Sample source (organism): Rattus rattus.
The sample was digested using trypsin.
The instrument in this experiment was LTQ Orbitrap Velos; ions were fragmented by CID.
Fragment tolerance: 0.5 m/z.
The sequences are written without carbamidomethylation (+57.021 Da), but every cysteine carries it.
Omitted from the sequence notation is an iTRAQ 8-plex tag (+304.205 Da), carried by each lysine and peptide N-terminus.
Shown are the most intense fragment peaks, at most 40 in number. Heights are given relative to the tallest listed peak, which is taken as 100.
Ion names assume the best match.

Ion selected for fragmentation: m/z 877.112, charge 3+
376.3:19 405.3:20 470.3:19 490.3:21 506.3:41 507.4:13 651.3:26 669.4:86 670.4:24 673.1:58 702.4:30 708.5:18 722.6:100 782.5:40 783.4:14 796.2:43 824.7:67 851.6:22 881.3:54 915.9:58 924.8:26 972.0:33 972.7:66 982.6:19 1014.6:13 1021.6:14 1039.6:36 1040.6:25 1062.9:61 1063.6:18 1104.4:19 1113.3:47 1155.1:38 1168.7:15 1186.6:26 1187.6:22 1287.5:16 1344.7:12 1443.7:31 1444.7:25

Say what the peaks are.
376.3: b1
405.3: y3
490.3: b2
506.3: y4
507.4: y4 M+1
651.3: y5-H2O
669.4: y5
670.4: y5 M+1
673.1: b10(2+)
702.4: b4
722.6: b11(2+)
782.5: y6
783.4: y6 M+1
796.2: b12(2+)
824.7: b13(2+)
881.3: b14(2+)
915.9: y16(2+)
924.8: b15(2+)
972.0: b16-H2O(2+)
982.6: y8
1014.6: b7
1021.6: y9-H2O
1039.6: y9
1040.6: y9 M+1
1062.9: b17(2+)
1113.3: b18(2+)
1168.7: y10-H2O
1186.6: y10
1187.6: y10 M+1
1287.5: b9
1344.7: b10
1443.7: b11
1444.7: b11 M+1

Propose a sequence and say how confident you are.
ANPDPNTCLGVFGLSLYTTER - near certain

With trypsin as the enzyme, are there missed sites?
No.

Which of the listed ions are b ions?
b1, b2, b4, b7, b9, b10, b11, b12, b13, b14, b15, b17 and b18.

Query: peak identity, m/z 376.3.
You are looking at b1 at m/z 376.3, which corresponds to the first residue (A), charge 1+.